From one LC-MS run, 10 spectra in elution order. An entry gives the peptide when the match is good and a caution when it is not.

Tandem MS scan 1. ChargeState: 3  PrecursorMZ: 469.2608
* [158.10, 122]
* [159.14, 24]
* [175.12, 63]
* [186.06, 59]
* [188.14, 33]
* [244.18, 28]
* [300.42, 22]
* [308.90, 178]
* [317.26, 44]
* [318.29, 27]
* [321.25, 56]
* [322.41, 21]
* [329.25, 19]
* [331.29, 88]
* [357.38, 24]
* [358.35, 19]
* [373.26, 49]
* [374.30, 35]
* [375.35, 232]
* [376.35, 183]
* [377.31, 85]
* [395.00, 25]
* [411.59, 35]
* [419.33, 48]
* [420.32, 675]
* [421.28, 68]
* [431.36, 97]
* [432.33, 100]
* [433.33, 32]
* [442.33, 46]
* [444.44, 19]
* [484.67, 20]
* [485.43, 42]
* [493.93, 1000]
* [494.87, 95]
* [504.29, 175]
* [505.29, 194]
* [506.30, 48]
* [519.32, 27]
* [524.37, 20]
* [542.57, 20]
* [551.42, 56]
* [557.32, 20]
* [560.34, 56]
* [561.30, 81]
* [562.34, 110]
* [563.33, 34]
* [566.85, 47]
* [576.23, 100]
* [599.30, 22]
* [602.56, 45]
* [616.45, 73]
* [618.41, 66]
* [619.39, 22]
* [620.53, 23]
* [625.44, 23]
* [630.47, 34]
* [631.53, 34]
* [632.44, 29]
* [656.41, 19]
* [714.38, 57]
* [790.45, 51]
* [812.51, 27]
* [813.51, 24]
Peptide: (itraq8)-DVGVDREGVR (confidence 85%); or something else (confidence 15%)
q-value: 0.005; Measured neutral mass: 1404.761 Da
Labelled peaks: y1-NH3 158.10; y1 175.12; y5++ 308.90; y3 331.29; b1 420.32; b1 isotope 421.28; y4-H2O 442.33; y9++ 493.93; b2 519.32; b8++ 566.85; b5 790.45

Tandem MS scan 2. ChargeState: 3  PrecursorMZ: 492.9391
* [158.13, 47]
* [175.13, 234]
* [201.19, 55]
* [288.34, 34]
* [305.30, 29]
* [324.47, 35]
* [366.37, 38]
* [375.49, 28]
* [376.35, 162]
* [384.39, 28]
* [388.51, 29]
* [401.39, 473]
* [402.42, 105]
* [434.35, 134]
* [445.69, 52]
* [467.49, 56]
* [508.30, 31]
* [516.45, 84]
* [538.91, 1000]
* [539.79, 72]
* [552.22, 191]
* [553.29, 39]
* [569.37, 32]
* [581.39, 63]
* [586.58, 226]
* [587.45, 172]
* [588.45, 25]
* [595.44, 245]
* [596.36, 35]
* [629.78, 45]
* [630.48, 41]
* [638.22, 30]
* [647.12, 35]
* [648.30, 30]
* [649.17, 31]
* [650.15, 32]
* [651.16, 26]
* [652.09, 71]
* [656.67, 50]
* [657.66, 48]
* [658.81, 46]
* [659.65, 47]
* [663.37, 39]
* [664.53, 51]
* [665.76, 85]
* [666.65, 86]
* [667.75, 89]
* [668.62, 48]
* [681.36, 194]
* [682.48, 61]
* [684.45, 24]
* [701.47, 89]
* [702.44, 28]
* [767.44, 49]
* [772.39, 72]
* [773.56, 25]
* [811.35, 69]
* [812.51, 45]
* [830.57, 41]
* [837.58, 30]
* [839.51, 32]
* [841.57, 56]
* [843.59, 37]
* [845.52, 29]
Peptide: (itraq8)-ADRENADIIR (confidence 99%)
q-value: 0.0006; Measured neutral mass: 1475.795 Da
Labelled peaks: y1-NH3 158.13; y1 175.13; y2 288.34; b1 376.35; y3 401.39; y3 isotope 402.42; y4 516.45; b7++ 538.91; b8-H2O++ 586.58; b8++ 595.44; b3-NH3 630.48; y6 701.47; y6 isotope 702.44; y7 830.57

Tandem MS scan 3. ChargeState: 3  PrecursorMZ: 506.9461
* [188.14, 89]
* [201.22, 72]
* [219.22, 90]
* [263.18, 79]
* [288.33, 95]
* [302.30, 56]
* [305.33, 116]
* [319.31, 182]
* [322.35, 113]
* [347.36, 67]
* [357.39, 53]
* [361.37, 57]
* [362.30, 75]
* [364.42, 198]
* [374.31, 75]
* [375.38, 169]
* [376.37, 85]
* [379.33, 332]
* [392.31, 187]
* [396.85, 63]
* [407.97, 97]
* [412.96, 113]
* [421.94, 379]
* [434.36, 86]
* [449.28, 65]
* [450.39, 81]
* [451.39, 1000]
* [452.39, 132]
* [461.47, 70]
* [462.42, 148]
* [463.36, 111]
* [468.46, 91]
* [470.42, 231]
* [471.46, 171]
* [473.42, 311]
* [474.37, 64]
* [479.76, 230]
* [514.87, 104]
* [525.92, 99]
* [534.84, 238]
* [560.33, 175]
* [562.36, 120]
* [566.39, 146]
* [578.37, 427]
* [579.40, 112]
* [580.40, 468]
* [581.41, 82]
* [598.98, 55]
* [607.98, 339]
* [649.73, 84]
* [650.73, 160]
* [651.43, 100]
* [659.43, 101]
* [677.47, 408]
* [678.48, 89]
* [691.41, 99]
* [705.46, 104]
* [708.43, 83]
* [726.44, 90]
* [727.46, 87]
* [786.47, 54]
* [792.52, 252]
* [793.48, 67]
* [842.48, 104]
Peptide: (itraq8)-SVSVDM(ox)EK(itraq8) (confidence 99%)
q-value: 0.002; Measured neutral mass: 1517.816 Da
Labelled peaks: y3++ or a1 364.42; b1 392.31; b5++ 396.85; y4++ 421.94; y1-NH3 434.36; y1 451.39; y1 isotope 452.39; b6-H2O++ 461.47; b6++ 470.42; b2-H2O 473.42; b2-H2O isotope 474.37; y6++ 514.87; b7-H2O++ 525.92; b7++ 534.84; y2-H2O 562.36; b3 578.37; b3 isotope 579.40; y2 580.40; y2 isotope 581.41; b4-H2O 659.43; b4 677.47; b4 isotope 678.48; y3 727.46; b5 792.52; b5 isotope 793.48; y4 842.48

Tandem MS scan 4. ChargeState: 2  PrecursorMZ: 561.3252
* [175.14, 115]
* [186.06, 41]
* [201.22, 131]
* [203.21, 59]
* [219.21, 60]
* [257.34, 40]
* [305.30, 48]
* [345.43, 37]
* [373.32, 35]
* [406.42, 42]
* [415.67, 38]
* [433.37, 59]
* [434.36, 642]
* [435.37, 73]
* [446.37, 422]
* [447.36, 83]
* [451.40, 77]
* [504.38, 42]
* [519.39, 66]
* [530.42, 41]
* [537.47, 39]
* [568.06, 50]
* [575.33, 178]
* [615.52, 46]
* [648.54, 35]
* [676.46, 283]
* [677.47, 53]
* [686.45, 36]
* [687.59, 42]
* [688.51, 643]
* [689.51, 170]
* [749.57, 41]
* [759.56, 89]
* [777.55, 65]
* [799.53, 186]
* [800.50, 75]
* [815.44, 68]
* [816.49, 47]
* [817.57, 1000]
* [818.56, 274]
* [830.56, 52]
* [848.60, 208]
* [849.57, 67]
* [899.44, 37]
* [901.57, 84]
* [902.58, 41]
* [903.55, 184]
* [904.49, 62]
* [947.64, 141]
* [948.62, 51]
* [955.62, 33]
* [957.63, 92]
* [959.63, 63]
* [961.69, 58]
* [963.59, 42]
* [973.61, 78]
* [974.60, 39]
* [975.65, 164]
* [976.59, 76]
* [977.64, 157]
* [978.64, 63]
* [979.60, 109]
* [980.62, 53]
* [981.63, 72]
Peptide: no peptide assigned
Measured neutral mass: 1120.636 Da

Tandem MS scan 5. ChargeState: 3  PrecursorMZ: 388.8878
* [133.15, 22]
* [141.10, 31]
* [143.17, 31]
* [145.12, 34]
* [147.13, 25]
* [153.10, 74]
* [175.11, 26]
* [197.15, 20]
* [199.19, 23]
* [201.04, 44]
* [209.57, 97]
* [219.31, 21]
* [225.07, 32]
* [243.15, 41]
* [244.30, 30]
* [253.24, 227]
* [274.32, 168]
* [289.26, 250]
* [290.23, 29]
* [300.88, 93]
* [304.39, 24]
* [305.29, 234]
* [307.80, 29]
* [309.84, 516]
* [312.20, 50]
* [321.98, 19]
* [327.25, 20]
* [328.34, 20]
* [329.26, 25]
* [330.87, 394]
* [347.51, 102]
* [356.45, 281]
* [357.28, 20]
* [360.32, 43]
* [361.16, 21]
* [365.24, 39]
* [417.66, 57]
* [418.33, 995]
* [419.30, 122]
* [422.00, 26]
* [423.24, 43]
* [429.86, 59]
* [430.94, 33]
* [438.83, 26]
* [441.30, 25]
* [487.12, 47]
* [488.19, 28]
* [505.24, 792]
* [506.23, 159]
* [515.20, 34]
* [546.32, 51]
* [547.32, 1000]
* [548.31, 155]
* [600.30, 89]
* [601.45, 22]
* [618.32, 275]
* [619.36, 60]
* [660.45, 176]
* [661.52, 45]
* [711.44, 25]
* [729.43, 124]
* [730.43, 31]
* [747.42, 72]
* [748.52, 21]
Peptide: (itraq8)-LELSENR (confidence 90%)
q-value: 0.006; Measured neutral mass: 1163.642 Da
Labelled peaks: y1 175.11; y3++ or b1++ 209.57; y4++ 253.24; b2++ 274.32; y2 289.26; y5-H2O++ 300.88; y5++ 309.84; b3++ 330.87; b1 418.33; b1 isotope 419.30; y4 505.24; y4 isotope 506.23; b2 547.32; b2 isotope 548.31; y5-H2O 600.30; y5-H2O isotope 601.45; y5 618.32; y5 isotope 619.36; b3 660.45; b3 isotope 661.52

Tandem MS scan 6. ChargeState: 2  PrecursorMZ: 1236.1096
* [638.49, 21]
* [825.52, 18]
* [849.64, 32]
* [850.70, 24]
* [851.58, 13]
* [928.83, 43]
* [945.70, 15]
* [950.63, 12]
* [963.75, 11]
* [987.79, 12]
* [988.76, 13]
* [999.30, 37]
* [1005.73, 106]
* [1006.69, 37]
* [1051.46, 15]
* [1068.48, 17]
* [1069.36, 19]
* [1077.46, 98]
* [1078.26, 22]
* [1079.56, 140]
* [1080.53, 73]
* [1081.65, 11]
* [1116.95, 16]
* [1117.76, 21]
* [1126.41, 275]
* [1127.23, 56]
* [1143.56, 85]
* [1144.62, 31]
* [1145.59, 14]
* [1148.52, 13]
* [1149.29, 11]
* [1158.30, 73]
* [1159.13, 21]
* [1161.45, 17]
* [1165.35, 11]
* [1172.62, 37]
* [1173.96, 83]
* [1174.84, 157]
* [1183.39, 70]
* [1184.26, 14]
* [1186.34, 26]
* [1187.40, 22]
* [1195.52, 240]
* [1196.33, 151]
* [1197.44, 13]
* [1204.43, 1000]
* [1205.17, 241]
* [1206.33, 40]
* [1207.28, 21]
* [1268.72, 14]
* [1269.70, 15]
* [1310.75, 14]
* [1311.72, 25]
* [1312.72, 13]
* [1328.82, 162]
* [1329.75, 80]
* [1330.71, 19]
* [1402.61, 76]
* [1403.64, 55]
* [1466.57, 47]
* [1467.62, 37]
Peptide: (ac)-M(ox)EAPERAGGGEPPEPGGRPVLGPR (confidence 90%)
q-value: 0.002; Measured neutral mass: 2470.205 Da
Labelled peaks: y6 638.49; y19++ 928.83; y10 1005.73; y10 isotope 1006.69; y22++ 1077.46; y11-NH3 1117.76; b11-NH3 1126.41; b11-NH3 isotope 1127.23; b11 1143.56; b11 isotope 1144.62; y13-NH3 1311.72; y13-NH3 isotope 1312.72; y13 1328.82; y13 isotope 1329.75; b14 1466.57; b14 isotope 1467.62

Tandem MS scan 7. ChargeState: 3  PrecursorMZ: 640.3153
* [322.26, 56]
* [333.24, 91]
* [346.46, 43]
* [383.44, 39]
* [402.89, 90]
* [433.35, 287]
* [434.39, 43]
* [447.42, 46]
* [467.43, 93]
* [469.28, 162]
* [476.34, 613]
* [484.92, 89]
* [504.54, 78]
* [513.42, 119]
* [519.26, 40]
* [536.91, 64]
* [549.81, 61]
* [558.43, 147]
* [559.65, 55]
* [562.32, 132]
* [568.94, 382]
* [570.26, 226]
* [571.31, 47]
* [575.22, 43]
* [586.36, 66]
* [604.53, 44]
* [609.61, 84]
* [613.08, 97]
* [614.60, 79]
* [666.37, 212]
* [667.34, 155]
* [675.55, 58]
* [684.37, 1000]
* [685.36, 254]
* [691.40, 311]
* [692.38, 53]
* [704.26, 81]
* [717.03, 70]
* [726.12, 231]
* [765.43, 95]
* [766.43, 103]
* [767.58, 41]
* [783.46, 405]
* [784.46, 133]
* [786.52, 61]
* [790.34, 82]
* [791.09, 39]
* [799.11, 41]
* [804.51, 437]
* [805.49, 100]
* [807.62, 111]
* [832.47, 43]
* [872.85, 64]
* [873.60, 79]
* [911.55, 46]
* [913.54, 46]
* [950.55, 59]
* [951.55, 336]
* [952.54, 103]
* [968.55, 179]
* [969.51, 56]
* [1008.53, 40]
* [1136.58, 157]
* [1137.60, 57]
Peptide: (itraq8)-QEELM(ox)GQVNTFM(ox)R (confidence 99%)
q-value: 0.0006; Measured neutral mass: 1917.924 Da
Labelled peaks: y2 322.26; b4++ 402.89; b1 433.35; b1 isotope 434.39; y3 469.28; y8++ 484.92; y9++ 558.43; b2 562.32; b7++ 568.94; y4 570.26; y4 isotope 571.31; b8-H2O++ 609.61; y5-H2O or b9-H2O++ 666.37; b9++ 675.55; y5 684.37; y5 isotope 685.36; b3 691.40; b3 isotope 692.38; b10-H2O++ 717.03; b10++ 726.12; y6-H2O 765.43; y6-NH3 766.43; y6-NH3 isotope 767.58; y6 783.46; y6 isotope 784.46; b4-H2O 786.52; b4 804.51; b4 isotope 805.49; y7 911.55; y8-H2O 950.55; b5 951.55; b5 isotope 952.54; y8 968.55; y8 isotope 969.51; b6 1008.53; b7 1136.58; b7 isotope 1137.60

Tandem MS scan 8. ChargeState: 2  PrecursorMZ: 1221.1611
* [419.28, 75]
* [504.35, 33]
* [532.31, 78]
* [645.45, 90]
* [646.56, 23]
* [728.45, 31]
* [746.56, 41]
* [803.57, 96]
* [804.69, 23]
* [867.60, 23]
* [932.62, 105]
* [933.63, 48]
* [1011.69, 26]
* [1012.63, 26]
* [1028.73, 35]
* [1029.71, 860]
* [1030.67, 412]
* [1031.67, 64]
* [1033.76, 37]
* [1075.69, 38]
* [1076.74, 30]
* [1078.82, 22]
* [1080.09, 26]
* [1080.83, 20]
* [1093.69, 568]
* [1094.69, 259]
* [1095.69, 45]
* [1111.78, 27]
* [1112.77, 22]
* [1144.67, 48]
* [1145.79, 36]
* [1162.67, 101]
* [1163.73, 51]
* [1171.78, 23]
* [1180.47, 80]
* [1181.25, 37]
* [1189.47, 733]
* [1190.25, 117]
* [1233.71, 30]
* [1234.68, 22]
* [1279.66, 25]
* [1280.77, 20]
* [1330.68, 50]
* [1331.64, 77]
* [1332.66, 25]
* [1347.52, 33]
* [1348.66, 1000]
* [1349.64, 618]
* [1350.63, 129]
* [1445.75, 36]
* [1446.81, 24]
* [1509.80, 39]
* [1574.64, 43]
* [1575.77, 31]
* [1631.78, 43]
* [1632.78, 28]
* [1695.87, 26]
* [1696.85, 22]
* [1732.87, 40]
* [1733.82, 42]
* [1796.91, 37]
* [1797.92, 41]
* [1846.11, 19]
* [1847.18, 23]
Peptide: (itraq8)-NLLTGETEADPEM(ox)IK(itraq8)R (confidence 99%)
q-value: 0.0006; Measured neutral mass: 2440.308 Da
Labelled peaks: b1 419.28; a2 504.35; b2 532.31; b3 645.45; b3 isotope 646.56; b4-H2O 728.45; b4 746.56; b5 803.57; b5 isotope 804.69; y4 867.60; b6 932.62; b6 isotope 933.63; b7 1033.76; y6-H2O 1075.69; y6 1093.69; y6 isotope 1094.69; b8-H2O 1144.67; b8-H2O isotope 1145.79; b8 1162.67; b8 isotope 1163.73; b9 1233.71; b9 isotope 1234.68; y8 1279.66; y8 isotope 1280.77; b10-H2O 1330.68; b10-NH3 1331.64; b10-NH3 isotope 1332.66; b10 1348.66; b10 isotope 1349.64; b11 1445.75; b11 isotope 1446.81; y10 1509.80; b12 1574.64; b12 isotope 1575.77; y12 1695.87; y12 isotope 1696.85; y13 1796.91; y13 isotope 1797.92

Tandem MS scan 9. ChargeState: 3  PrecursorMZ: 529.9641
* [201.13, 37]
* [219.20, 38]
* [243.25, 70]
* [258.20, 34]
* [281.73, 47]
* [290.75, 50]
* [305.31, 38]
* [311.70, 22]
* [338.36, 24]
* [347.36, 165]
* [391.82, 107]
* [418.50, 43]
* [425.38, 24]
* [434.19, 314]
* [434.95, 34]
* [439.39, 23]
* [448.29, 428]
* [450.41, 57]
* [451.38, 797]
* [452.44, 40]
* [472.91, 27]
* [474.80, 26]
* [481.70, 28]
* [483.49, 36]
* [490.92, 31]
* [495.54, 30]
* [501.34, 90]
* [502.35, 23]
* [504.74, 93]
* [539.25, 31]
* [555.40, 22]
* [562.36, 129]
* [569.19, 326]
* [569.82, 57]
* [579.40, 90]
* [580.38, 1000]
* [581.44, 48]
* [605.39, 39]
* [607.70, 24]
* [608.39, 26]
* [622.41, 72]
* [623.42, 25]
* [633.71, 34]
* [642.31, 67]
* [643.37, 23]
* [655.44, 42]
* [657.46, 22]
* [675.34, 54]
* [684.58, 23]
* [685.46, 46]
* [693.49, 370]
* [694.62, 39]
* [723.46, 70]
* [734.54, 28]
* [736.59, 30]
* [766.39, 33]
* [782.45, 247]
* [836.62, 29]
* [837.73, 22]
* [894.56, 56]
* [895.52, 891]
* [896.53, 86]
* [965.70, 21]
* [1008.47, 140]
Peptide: no reliable match
Measured neutral mass: 1586.870 Da

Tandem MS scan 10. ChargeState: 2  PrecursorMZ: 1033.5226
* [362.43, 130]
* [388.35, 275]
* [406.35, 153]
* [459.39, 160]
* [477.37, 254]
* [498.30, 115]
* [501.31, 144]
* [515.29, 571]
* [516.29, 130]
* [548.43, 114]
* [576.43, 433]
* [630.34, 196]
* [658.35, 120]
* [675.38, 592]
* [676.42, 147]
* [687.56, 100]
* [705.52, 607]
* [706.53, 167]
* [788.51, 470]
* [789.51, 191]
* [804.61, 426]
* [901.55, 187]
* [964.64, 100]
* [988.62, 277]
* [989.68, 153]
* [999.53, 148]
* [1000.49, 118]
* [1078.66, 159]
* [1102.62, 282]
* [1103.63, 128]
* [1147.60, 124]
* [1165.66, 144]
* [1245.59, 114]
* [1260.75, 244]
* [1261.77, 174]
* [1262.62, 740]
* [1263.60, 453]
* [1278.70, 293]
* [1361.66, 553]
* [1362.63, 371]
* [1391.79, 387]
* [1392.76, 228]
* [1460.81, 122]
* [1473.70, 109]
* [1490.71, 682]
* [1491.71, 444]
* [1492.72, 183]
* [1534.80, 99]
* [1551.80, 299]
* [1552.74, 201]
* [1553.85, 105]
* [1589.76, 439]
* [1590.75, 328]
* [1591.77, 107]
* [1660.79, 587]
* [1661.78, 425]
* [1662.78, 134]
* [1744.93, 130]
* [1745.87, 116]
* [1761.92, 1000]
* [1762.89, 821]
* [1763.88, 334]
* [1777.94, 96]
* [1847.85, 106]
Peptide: (itraq8)-TAVEVC(cam)NSILC(cam)PENR (confidence 90%)
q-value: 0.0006; Measured neutral mass: 2065.031 Da
Labelled peaks: b1 406.35; b2-H2O 459.39; b2 477.37; y4-NH3 498.30; y4 515.29; y4 isotope 516.29; a3 548.43; b3 576.43; y5-NH3 658.35; y5 675.38; y5 isotope 676.42; b4-H2O 687.56; b4 705.52; b4 isotope 706.53; y6 788.51; y6 isotope 789.51; b5 804.61; y7 901.55; b6 964.64; y8 988.62; y8 isotope 989.68; b7 1078.66; y9 1102.62; y9 isotope 1103.63; b8-H2O 1147.60; b8 1165.66; y10-NH3 1245.59; b9-H2O 1260.75; b9-H2O isotope 1261.77; y10 1262.62; y10 isotope 1263.60; b9 1278.70; y11 1361.66; y11 isotope 1362.63; b10 1391.79; b10 isotope 1392.76; y12-NH3 1473.70; y12 1490.71; y12 isotope 1491.71; b11-NH3 1534.80; b11 1551.80; b11 isotope 1552.74; y13 1589.76; y13 isotope 1590.75; y14 1660.79; y14 isotope 1661.78; b13 1777.94

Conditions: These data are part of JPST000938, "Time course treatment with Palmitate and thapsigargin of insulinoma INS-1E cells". The biological material was derived from Rattus rattus. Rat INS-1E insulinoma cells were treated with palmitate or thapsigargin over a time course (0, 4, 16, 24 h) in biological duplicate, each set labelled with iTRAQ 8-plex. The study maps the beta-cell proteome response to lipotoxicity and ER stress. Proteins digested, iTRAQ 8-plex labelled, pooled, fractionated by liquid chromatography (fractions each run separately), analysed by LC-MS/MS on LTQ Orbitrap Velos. Sample conditions: material: INS-1E insulinoma cells; strain: INS-1E. Proteolysis was carried out with trypsin. Spectra were acquired by CID fragmentation; the instrument was LTQ Orbitrap Velos. Fragments were measured at unit resolution, so match them within 0.5 m/z.